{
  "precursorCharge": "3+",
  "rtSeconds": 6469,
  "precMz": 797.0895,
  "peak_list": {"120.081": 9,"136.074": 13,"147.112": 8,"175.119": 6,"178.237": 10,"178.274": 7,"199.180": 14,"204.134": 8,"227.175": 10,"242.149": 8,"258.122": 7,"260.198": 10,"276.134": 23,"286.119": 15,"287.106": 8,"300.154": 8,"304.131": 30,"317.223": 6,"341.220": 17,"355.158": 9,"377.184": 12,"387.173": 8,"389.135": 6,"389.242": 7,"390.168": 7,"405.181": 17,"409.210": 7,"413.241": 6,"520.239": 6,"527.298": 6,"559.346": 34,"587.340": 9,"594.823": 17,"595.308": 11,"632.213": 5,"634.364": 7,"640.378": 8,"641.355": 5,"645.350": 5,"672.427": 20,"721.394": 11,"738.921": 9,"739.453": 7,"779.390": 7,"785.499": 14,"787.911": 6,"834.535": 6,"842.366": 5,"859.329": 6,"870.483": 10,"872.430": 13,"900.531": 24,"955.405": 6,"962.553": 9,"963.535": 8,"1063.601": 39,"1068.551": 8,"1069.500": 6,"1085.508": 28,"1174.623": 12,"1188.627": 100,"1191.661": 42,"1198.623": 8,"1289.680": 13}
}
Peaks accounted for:
y_1 +K	147.112
y_2 +I	260.198
y_3 +E	389.242
y_5 +GL	559.346
y_6 +L	672.427
y_7 +I	785.499
y_8 +D	900.531
y_9 +Y	1063.601
y_10 +Q	1191.661
b_2 +II	227.175
b_3 +N	341.220
b_6 +LGE	640.378
b_10	1085.508
y_10-NH3	1174.623
y_10-H2O^2+	587.340
a_2	199.180
internal LGE	300.154
internal LGLE	413.241
internal IQYD	520.239
imm. Y	136.074
Proposed peptide: IINLGESDNEIQYDILGLEIK, 0.99
Elemental formula: C106H173N25O37; Monoisotopic mass: 2388.2424 Da; Precursor mass error: +1.8 ppm; Bonds covered: 13 of 20; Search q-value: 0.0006; Measured neutral mass: 2388.247 Da

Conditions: Experimental condition: organism: Saccharomyces cerevisiae. Proteins were subjected to digestion with trypsin. Fragmentation mode: HCD.